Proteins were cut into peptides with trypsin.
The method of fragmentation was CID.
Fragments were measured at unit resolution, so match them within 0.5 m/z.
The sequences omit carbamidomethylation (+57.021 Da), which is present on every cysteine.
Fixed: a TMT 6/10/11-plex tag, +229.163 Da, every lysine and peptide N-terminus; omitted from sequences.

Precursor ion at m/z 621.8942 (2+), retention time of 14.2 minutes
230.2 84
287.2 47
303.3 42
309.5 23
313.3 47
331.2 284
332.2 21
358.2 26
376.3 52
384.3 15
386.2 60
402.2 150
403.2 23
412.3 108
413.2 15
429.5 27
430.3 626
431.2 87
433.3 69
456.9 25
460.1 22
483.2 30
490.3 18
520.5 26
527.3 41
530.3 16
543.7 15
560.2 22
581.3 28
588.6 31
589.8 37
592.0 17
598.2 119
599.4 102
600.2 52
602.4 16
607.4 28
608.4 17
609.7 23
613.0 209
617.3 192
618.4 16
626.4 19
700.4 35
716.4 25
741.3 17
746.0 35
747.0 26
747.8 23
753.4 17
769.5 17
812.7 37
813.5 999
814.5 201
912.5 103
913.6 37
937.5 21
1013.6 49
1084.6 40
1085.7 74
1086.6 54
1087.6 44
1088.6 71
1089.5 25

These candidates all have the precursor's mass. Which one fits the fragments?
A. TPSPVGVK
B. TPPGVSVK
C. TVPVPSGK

Answer C: TVPVPSGK. Looking at matched b and y ions, we get 4 for A, 4 for B and 13 for C.

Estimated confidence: confident
Identified fragments:
  376.3 y1
  433.3 y2
  520.5 y3
  617.3 y4
  716.4 y5
  813.5 y6
  912.5 y7
  456.9 y7^2
  331.2 b1
  430.3 b2
  527.3 b3
  626.4 b4
  412.3 b2-H2O
  303.3 a1
  402.2 a2
  613.0 parent-H2O^2
  413.2 b2-H2O 13C
  431.2 b2 13C
  618.4 y4 13C
  814.5 y6 13C
  913.6 y7 13C